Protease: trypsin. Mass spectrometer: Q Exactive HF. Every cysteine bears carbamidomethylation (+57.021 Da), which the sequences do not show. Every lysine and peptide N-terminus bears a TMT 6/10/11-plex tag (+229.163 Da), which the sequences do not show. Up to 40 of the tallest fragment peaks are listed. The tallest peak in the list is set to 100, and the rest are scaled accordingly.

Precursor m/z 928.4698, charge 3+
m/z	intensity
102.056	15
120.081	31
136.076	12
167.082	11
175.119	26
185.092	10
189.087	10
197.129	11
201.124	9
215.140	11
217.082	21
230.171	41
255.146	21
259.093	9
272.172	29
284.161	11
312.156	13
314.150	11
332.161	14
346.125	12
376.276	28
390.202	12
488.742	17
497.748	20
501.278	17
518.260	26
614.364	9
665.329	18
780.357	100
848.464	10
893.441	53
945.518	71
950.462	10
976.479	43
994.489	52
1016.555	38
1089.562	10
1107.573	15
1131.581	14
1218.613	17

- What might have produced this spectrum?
  CQFDLTLSEELSDAPSFITQPR
Match confidence: firm, 99%

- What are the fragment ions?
  102.056: imm E, 120.081: imm F, 167.082: internal PS-H2O, 175.119: y(1), 185.092: internal PS, 189.087: internal SE-CO, 197.129: internal LT-H2O, 201.124: internal LS, 215.140: internal LT, 217.082: internal SE, 230.171: whole tag, 255.146: y(2)-NH3, 259.093: internal EE, 272.172: y(2), 314.150: internal PSF-H2O, 332.161: internal PSF, 346.125: internal SEE, 390.202: b(1), 501.278: y(4), 518.260: b(2), 614.364: y(5), 665.329: b(3), 780.357: b(4), 848.464: y(7), 893.441: b(5), 945.518: y(8), 976.479: b(6)-H2O, 994.489: b(6), 1016.555: y(9), 1089.562: b(7)-H2O, 1107.573: b(7), 1131.581: y(10), 1218.613: y(11)

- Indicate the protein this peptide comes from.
  Titin (Ttn, A2ASS6), residues 34909 to 34930.

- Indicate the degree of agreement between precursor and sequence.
  We calculate m/z 928.4635, so the error is +6.8 ppm.

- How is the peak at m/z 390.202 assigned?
  The annotation at m/z 390.202 is b(1), which stands for the first residue (C), charge 1+.

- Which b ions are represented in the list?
  b1, b2, b3, b4, b5, b6 and b7.